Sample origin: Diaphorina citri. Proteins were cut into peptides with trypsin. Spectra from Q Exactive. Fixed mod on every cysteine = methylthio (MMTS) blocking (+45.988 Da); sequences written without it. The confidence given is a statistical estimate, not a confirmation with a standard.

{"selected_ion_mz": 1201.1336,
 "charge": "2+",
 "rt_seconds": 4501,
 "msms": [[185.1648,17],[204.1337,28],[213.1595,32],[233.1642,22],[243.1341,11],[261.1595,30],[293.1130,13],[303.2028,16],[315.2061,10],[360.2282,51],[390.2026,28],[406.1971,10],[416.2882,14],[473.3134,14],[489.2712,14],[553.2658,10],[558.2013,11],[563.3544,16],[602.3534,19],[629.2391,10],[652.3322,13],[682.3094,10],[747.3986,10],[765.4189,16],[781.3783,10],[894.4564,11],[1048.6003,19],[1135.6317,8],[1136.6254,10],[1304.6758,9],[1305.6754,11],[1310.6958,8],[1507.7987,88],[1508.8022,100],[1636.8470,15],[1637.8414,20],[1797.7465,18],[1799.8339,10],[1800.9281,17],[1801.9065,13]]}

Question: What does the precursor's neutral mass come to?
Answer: Using (m/z − 1.00728) × 2, the mass is 2400.253 Da.

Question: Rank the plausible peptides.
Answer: VIFLEYEPTSSSPTSSLFLVGK (confidence 99%)

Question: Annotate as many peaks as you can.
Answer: 1508.80 = y15 isotope; 1507.80 = y15; 360.23 = b3; 213.16 = b2; 261.16 = int IF; 390.20 = int FLE; 204.13 = y2; 233.16 = int IF-CO; 1637.84 = y16 isotope; 602.35 = b5; 1048.60 = y10; 185.16 = a2; 765.42 = b6; 303.20 = y3; 563.35 = y5; 1636.85 = y16; 473.31 = b4; 416.29 = y4; 293.11 = int EY; 894.46 = b7; 243.13 = int LE; 406.20 = int LEY; 553.27 = int FLEY; 1136.63 = y11 isotope; 747.40 = b6-H2O; 1135.63 = y11

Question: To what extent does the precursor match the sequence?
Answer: Taking 1201.1305 as the calculated m/z, the error equals +2.6 ppm.